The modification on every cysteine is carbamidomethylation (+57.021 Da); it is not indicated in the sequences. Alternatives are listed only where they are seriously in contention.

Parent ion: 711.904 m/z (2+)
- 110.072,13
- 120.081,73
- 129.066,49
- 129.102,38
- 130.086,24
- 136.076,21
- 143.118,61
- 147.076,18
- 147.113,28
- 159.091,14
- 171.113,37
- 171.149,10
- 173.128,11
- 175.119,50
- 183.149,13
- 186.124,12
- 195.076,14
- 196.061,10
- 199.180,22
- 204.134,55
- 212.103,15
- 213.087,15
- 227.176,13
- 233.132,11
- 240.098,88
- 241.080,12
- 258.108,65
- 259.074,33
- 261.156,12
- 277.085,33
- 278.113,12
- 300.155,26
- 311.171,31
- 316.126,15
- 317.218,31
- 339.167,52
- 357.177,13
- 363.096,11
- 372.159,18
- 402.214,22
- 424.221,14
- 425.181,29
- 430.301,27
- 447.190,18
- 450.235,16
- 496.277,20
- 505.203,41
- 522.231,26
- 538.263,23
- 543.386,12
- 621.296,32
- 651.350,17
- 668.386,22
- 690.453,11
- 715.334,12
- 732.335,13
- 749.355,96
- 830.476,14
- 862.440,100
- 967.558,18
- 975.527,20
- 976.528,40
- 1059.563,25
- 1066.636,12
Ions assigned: 147.113 = y1 +K, 204.134 = y2 +G, 317.218 = y3 +I, 430.301 = y4 +L, 543.386 = y5 +L, 690.453 = y6 +F, 967.558 = y8 +NY, 1066.636 = y9 +V, 258.108 = b2 +EQ, 357.177 = b3 +V, 129.102 = y1-H2O, 130.086 = y1-NH3, 186.124 = y2-H2O, 240.098 = b2-H2O, 241.080 = b2-NH3, 339.167 = b3-H2O, 715.334 = b6-H2O, 424.221 = internal YFL, 425.181 = internal NYF, 538.263 = internal NYFL, 120.081 = Imm-F, 136.076 = Imm-Y
Possible sequences:
  EQVVNYFLLIGK [very strong, 99%]
Formula: C68H107N15O18
Share of listed intensity explained: 38%
Bond coverage: 9 of 11
Precursor neutral mass: 1421.793 Da
Order not fixed by the main ion series: E1-Q2, N5-Y6

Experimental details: Species listed for the study: Spodoptera frugiperda and Trichoplusia ni. Conditions of this sample: strain: Sf21; material: cells; extract: tryptic peptides, high pH reversed-phase prefractionated; method: MaxQuant Andromeda peak list, HCD FTMS. Proteins were subjected to digestion with trypsin. Fragments with a clear isotope pattern were recalculated as singly charged ions.